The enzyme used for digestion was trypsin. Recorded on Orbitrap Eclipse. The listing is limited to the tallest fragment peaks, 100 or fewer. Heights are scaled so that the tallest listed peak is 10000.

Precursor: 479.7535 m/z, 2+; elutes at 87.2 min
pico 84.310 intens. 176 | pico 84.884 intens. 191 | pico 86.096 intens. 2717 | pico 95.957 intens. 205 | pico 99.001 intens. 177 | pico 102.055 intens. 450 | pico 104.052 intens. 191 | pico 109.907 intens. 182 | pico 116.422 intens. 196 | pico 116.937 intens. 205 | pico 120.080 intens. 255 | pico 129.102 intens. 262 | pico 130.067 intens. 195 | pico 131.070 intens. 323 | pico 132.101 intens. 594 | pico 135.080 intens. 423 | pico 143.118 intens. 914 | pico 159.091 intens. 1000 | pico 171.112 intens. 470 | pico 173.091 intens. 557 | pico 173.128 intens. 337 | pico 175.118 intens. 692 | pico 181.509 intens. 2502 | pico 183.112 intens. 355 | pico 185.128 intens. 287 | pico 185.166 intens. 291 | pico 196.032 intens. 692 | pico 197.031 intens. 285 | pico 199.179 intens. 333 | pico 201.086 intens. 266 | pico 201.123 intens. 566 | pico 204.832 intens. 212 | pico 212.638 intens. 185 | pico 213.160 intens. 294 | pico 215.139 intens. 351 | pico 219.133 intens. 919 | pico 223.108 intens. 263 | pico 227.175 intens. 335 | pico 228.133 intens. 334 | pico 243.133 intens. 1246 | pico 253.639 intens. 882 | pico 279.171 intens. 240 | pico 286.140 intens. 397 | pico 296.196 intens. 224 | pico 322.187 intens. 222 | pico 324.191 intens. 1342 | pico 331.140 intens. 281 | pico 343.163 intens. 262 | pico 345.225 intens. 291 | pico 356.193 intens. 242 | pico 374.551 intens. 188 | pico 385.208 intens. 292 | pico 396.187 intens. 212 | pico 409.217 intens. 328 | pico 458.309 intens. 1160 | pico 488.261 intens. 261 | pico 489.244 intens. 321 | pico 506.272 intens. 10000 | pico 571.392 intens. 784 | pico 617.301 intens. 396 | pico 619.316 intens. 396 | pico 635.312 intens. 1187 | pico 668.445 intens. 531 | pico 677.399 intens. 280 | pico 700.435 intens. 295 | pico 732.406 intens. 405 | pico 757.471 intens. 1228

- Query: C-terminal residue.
  R, arginine.

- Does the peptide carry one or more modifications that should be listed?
  Yes (cyclisation to pyroglutamate on the N-terminus).

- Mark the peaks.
  175.118 -> y1; 322.187 -> y2; 409.217 -> y3; 506.272 -> y4; 253.639 -> y4^2; 635.312 -> y5; 324.191 -> b3; 488.261 -> y4-18; 489.244 -> y4-17; 617.301 -> y5-18; 183.112 -> a2; 296.196 -> a3; 185.166 -> internal VL-28; 213.160 -> internal VL; 215.139 -> internal LE-28; 243.133 -> internal LE; 86.096 -> immonium L/I; 102.055 -> immonium E; 120.080 -> immonium F

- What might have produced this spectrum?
  1. (pyro)-QVLEPSFR (prob. 99%)
Looks chimeric with: AEWLLAVR (2+, m/z 479.28): 201.086 -> b2; 345.225 -> y3; 458.309 -> y4; 571.392 -> y5; 757.471 -> y6